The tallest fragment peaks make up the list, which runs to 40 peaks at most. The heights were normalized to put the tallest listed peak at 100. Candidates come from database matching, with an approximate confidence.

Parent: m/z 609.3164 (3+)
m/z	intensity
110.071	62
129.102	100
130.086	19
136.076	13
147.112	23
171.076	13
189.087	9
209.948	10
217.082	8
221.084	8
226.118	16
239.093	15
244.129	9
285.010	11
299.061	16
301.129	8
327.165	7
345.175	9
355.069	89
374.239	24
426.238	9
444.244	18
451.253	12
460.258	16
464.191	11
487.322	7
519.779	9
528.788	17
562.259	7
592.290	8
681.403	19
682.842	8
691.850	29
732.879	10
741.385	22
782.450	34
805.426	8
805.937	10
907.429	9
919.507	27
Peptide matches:
- TDKVYYHHTGHIGGIK (confidence 99%)
Modifications: none
Chemical formula: C83H124N24O23
Calculated mass: 1824.9271 Da
Precursor error: +0.1 ppm
Backbone bonds with an ion: 10 of 15
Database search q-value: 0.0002
Measured neutral mass: 1824.927 Da
Residues whose order the peaks leave open: T1-D2, G10-H11, G13-I15
Marked peaks: 147.112: y1; 374.239: y4; 487.322: y5; 681.403: y7; 782.450: y8; 919.507: y9; 460.258: y9(2+); 528.788: y10(2+); 691.850: y12(2+); 741.385: y13(2+); 805.426: y14(2+); 217.082: b2; 345.175: b3; 444.244: b4; 907.429: b7; 129.102: y1-18; 130.086: y1-17; 451.253: y9-18(2+); 519.779: y10-18(2+); 682.842: y12-18(2+); 327.165: b3-18; 426.238: b4-18; 189.087: a2; 244.129: int. DK; 301.129: int. YH; 464.191: int. YYH; 110.071: H immonium; 136.076: Y immonium

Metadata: The sample was digested using trypsin. The spectra were recorded on Q Exactive HF.